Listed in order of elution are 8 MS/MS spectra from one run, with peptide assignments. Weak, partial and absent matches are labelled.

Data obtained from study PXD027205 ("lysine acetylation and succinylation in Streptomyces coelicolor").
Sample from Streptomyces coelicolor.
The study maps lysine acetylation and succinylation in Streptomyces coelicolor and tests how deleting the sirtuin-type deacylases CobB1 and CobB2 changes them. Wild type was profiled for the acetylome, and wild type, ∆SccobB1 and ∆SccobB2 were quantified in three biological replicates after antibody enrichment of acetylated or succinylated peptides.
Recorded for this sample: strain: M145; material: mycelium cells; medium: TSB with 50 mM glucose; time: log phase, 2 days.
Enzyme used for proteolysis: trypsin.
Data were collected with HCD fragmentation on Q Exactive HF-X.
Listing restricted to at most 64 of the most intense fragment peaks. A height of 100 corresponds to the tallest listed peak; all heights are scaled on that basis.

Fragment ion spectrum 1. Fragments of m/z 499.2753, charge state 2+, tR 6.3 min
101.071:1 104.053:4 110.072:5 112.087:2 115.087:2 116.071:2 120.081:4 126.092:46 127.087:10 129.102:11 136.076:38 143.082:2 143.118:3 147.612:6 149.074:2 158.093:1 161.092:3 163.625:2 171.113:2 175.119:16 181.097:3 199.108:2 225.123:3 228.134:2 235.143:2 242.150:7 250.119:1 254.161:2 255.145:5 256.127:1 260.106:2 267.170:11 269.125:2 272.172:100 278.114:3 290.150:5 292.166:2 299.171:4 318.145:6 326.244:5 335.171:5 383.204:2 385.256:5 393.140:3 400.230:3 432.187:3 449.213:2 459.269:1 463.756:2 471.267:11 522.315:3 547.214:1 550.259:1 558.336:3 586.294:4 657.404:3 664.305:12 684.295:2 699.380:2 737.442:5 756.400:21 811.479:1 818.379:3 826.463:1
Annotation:
ion	m/z
y1	175.119
y3	400.230
y4	471.267
y5	586.294
y6	699.380
y7	756.400
y8^2+	463.756
b2	242.150
b3	299.171
y1-NH3	158.093
y3-NH3	383.204
b2-NH3	225.123
immonium Q	101.071
immonium R-NH3	112.087
immonium K(ac)-NH3	126.092
immonium K(ac)	143.118
Best candidate: AK(+42.01)GLDAPQR (confidence 90%); else AK(+42.01)GLDAQPR (confidence 10%)

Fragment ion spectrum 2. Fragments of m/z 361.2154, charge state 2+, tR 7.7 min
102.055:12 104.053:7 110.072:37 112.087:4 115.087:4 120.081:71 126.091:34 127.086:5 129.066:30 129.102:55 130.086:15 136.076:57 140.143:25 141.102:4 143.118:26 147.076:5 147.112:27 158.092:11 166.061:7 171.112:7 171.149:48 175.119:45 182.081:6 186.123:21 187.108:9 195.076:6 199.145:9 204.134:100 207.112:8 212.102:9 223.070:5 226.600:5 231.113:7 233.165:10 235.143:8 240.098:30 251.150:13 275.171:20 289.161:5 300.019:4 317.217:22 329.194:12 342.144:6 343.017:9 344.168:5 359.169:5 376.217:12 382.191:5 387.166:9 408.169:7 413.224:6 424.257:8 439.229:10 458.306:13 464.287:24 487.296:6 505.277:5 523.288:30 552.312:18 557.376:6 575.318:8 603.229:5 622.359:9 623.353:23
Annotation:
ion	m/z
y1	147.112
y2	204.134
y3	275.171
y4	376.217
y5	523.288
y6	622.359
b2	199.145
b6	575.318
y1-H2O	129.102
y1-NH3	130.086
y2-H2O	186.123
y2-NH3	187.108
y5-H2O	505.277
a2	171.149
immonium F	120.081
Best candidate: VVFTAGK (confidence 98%)

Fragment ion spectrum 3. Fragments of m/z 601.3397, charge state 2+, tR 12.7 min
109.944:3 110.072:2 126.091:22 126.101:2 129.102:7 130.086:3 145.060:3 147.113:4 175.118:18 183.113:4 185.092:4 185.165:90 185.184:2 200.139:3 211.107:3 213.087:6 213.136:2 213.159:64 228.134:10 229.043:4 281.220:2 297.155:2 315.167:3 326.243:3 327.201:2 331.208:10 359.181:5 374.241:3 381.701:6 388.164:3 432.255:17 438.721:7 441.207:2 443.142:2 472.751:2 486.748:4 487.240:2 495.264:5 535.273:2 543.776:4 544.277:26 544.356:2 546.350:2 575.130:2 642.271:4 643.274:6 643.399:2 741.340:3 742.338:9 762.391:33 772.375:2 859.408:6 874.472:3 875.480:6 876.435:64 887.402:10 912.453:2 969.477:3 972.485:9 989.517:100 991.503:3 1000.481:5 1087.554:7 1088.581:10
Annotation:
ion	m/z
y1	175.118
y3	331.208
y4	432.255
y6	762.391
y6^2+	381.701
y7	876.435
y7^2+	438.721
y8	989.517
y8^2+	495.264
y9	1088.581
b2	213.159
b3	326.243
y7-NH3	859.408
y8-NH3	972.485
y8-NH3^2+	486.748
a2	185.165
internal LN-CO	200.139
internal LN	228.134
internal VLN	327.201
internal LNC(+57.02)	388.164
immonium K(ac)-NH3	126.091
Best candidate: IVLNC(+57.02)K(+42.01)TGVR (confidence 95%)

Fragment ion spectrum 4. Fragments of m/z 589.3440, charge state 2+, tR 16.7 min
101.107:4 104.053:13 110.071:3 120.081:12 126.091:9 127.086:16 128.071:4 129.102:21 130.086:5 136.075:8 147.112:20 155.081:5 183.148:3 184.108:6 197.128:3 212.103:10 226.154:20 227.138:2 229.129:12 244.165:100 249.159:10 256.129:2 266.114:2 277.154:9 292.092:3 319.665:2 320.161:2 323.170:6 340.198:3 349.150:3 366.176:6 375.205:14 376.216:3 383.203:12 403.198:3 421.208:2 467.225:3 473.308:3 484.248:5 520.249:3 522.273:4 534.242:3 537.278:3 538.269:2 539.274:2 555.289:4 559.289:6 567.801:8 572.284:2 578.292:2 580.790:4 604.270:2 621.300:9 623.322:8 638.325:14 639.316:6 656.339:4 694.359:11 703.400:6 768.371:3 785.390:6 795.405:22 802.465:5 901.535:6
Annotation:
ion	m/z
y1	147.112
y4	473.308
y6	703.400
y7	802.465
y8	901.535
b2	277.154
y1-H2O	129.102
y1-NH3	130.086
a2	249.159
immonium K	101.107
immonium K(ac)-NH3	126.091
immonium Y	136.075
Best candidate: LYVVTEGK(+42.01)VK (confidence 80%); else something else (confidence 20%)

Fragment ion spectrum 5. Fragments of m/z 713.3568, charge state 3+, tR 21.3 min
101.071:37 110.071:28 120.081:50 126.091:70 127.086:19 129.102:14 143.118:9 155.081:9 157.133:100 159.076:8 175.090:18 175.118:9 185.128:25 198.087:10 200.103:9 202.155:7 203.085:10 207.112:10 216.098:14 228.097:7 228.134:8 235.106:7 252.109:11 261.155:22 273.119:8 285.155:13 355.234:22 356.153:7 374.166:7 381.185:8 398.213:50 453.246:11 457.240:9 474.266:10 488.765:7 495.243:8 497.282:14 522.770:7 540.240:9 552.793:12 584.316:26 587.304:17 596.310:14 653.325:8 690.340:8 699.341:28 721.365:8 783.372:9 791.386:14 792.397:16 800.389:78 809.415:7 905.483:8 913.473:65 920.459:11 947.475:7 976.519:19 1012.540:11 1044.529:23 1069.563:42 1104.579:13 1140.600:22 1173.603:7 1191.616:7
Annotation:
ion	m/z
y1	175.118
y4	474.266
y6	690.340
y7	791.386
y9	947.475
y10	1044.529
y10^2+	522.770
b2	203.085
y2-NH3	273.119
y4-NH3	457.240
a2	175.090
immonium H	110.071
immonium K(ac)-NH3	126.091
immonium K(ac)	143.118
Best candidate: AMEEAAK(+42.01)HIAPGVTTDALDR (confidence 85%); else something else (confidence 15%)

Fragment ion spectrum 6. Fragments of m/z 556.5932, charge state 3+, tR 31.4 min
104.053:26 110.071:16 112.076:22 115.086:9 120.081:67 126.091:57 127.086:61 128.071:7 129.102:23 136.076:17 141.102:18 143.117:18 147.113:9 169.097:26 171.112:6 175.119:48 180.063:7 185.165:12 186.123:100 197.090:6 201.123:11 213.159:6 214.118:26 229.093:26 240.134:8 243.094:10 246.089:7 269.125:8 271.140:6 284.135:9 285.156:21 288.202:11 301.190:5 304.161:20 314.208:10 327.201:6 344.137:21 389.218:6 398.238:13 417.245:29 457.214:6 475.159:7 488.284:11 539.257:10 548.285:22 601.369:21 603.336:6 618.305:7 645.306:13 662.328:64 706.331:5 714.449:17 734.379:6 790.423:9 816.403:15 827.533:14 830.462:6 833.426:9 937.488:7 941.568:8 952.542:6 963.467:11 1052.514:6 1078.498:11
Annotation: no assignments
Best candidate: unknown

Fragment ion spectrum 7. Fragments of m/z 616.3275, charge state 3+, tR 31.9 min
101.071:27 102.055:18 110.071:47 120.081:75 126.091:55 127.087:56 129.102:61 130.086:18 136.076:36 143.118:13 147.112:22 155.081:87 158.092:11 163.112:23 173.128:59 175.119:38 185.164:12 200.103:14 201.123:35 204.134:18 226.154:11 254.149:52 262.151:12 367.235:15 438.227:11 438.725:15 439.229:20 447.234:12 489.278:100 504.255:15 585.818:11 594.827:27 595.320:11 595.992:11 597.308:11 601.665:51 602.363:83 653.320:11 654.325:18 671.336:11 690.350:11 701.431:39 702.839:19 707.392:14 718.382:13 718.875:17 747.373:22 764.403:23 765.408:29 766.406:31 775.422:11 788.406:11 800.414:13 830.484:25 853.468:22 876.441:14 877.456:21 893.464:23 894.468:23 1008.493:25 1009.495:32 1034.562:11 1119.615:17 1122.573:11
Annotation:
ion	m/z
y1	175.119
y2	262.151
y4	489.278
y5	602.363
y6	701.431
b2	201.123
b7	671.336
y1-NH3	158.092
b7-H2O	653.320
a2	173.128
immonium Q	101.071
immonium E	102.055
immonium F	120.081
immonium K(ac)-NH3	126.091
immonium K(ac)	143.118
Best candidate: TVGENVAFAQEVIGK(+42.01)SR (confidence 99%)

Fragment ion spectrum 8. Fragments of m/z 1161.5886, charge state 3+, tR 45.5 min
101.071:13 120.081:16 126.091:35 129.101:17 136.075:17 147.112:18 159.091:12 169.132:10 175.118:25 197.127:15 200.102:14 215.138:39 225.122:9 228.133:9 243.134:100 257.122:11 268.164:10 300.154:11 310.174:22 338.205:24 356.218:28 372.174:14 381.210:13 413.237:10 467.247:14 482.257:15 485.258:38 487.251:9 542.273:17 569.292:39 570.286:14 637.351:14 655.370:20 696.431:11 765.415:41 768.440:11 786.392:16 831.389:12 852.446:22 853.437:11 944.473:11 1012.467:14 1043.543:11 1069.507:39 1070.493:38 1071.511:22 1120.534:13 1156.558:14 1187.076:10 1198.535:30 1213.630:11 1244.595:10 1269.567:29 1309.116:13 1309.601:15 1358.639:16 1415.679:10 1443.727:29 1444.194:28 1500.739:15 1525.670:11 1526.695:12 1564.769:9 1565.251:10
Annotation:
ion	m/z
y1	147.112
y2	310.174
y3	381.210
y4	482.257
y5	569.292
y7	765.415
y8	852.446
y9	1012.467
y10	1069.507
y11	1198.535
y12	1269.567
y15	1525.670
b2	243.134
b3	356.218
b4	485.258
b6	655.370
b7	768.440
y1-H2O	129.101
b2-H2O	225.122
b3-H2O	338.205
b4-H2O	467.247
b6-H2O	637.351
a2	215.138
internal PV-CO	169.132
internal PV	197.127
internal AQ	200.102
internal GAQ	257.122
internal ELG	300.154
internal IELG	413.237
immonium Q	101.071
immonium F	120.081
immonium K(ac)-NH3	126.091
immonium Y	136.075
Best candidate: ELIELGLVEDRPYK(+42.01)IFGAQAEGC(+57.02)SPVSTAYK (confidence 99%)